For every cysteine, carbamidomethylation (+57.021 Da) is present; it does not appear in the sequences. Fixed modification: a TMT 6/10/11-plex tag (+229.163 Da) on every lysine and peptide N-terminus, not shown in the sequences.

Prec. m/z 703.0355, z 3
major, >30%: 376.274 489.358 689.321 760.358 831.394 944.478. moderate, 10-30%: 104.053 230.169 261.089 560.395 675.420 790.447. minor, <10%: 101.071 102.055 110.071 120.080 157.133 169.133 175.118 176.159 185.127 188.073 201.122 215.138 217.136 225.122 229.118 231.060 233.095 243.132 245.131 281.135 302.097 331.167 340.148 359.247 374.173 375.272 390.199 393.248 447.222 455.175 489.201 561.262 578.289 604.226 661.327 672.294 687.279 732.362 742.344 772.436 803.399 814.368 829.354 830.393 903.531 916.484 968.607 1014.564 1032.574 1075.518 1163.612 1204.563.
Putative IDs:
1. CGNQAAIMELDDALK [near certain]
Modifications: only the fixed ones; Calculated monoisotopic mass: 2106.0855 Da; Precursor mass error: -0.4 ppm; Explained intensity: 93%; Protein: Serine/threonine-protein phosphatase (NEMVEDRAFT_v1g195622, A7T2Q5); Organism: Nematostella vectensis
Marked peaks:
- b6+, 831.39
- b5+, 760.36
- y1+, 376.27
- b4+, 689.32
- b7+, 944.48
- y2+, 489.36
- y3+, 560.40
- y5+, 790.45
- int. ME, 261.09
- y4+, 675.42
- cleaved tag, 230.17
- M immonium, 104.05
- y6+, 903.53
- b8+, 1075.52
- int. ME-CO, 233.10
- b4-NH3+, 672.29
- y7+, 1032.57
- b9+, 1204.56
- a6+, 803.40
- int. IM-CO, 217.14
- int. IME, 374.17
- b3+, 561.26
- int. IM, 245.13
- y8+, 1163.61
- a5+, 732.36
- a7+, 916.48
- int. EL-CO, 215.14
- b6-NH3+, 814.37
- int. DD, 231.06
- b1+, 390.20
- a4+, 661.33
- int. LD, 229.12
- int. EL-H2O, 225.12
- E immonium, 102.06
- y5-H2O+, 772.44
- y7-H2O+, 1014.56
- int. DDA, 302.10
- y1-NH3+, 359.25
- int. MELD, 489.20
- Q immonium, 101.07
- int. AI-CO, 157.13
- b2+, 447.22
- int. LD-CO, 201.12
- int. AI, 185.13
- b5-H2O+, 742.34
- int. EL, 243.13

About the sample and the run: The sample is from Nematostella vectensis. Experimental condition: material: decellularized mesoglea (extracellular matrix). The proteins had been digested by trypsin. The instrument was Q Exactive.